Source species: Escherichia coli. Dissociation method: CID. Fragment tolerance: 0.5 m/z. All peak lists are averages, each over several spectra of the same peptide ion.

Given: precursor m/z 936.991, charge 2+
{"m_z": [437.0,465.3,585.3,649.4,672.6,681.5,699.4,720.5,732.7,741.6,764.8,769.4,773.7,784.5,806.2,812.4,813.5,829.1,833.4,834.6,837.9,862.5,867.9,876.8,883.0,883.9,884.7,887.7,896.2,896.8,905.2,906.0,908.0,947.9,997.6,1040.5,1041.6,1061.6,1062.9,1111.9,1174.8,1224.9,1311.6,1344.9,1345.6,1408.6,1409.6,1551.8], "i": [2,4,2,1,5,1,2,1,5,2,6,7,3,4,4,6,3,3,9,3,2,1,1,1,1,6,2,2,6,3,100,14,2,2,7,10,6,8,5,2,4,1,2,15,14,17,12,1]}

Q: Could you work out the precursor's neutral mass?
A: 1871.967 Da, found by subtracting 1.00728 from the m/z and multiplying the difference by 2.

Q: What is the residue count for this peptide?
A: It has 16 residues.

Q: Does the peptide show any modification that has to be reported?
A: Yes, the peptide has oxidation on M15.

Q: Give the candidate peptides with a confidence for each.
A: VVEHPHILDIAQQAM(+15.99)R (confidence 0.99)

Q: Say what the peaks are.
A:
465.3,b4
699.4,b6
773.7,y13++
784.5,a7
812.4,b7
813.5,b7 isotope
833.4,y7
834.6,y7 isotope
837.9,y14++
887.7,y15++
1040.5,b9
1041.6,b9 isotope
1061.6,y9
1311.6,y11
1408.6,y12
1409.6,y12 isotope
1551.8,b14

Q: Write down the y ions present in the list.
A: y7, y9, y11, y12, y13, y14 and y15.

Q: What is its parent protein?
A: Peptidase T (pepT, P29745), residues 326 to 341.

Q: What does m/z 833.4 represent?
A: It is y7 at m/z 833.4: the last 7 residues (IAQQAMR), charge 1+.